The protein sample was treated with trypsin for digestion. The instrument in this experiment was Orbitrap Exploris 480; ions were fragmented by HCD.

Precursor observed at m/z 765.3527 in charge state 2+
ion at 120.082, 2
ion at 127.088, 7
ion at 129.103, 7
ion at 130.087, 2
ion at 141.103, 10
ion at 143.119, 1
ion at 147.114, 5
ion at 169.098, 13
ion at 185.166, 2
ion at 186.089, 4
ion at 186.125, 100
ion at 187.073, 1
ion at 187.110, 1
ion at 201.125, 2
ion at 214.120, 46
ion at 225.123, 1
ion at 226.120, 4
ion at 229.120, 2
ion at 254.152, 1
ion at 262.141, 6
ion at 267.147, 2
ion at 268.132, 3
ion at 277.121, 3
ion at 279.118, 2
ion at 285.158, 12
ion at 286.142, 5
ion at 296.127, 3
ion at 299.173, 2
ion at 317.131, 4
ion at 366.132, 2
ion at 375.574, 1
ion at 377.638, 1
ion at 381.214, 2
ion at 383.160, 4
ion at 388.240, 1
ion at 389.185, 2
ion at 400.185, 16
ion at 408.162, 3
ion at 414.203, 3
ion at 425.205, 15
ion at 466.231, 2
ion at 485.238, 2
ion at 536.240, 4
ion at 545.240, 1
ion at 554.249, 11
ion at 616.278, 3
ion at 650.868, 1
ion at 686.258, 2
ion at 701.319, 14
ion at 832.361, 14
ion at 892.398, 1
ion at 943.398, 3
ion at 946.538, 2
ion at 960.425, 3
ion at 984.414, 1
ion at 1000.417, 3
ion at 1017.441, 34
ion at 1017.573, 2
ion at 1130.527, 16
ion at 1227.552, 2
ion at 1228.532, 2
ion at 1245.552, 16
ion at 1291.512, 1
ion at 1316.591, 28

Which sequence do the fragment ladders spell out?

In neutral form, the 2+ precursor at m/z 765.3527 has a mass of 1528.691 Da.

y ions in order from the C-terminus, measured from water plus a proton (19.018):
y1 147.114: +128.096 = K
y2 262.141: +115.027 = D
y3 425.205: +163.064 = Y
y4 554.249: +129.044 = E
y5 701.319: +147.070 = F
y6 832.361: +131.042 = M
y7 960.425: +128.064 = Q
y8 1017.441: +57.016 = G
y9 1130.527: +113.086 = L/I
y10 1245.552: +115.025 = D
y11 1316.591: +71.039 = A
From the final y ion to the whole peptide (MH+): 213.11 = possibly G + R, or N + V

From a start of one proton (1.007), the b ions read from the N-terminal end:
b2 214.120: +213.113 = possibly G + R, or N + V
b3 285.158: +71.038 = A
b4 400.185: +115.027 = D

That gives [213.113 Da]ADLGQMFEYDK; these steps do not settle the rest. Any L could be I.

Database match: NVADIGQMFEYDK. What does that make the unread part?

NV weighs 213.111, for the gap of 213.113.
The peptide's calculated mass is 1528.687 Da.

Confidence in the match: firm
Ion assignments: a2 = 186.125, b2 = 214.120, y8 = 1017.441, y11 = 1316.591, b4 = 400.185, y9 = 1130.527, y10 = 1245.552, y3 = 425.205, y5 = 701.319, y6 = 832.361, b3 = 285.158, y4 = 554.249, y1-H2O = 129.103, y2 = 262.141, internal VAD = 286.142, y1 = 147.114, internal GQ = 186.089, internal GQM = 317.131, b4-NH3 = 383.160, y4-H2O = 536.240, internal FE = 277.121, y7-NH3 = 943.398, internal MFE = 408.162, y7 = 960.425, internal DIGQ = 414.203, b3-NH3 = 268.132, y8-NH3 = 1000.417, internal IGQ = 299.173, internal DI-CO = 201.125, b3-H2O = 267.147, internal MF = 279.118, y10-H2O = 1227.552, immonium F = 120.082, y10-NH3 = 1228.532, internal DI = 229.120, y1-NH3 = 130.087, internal AD = 187.073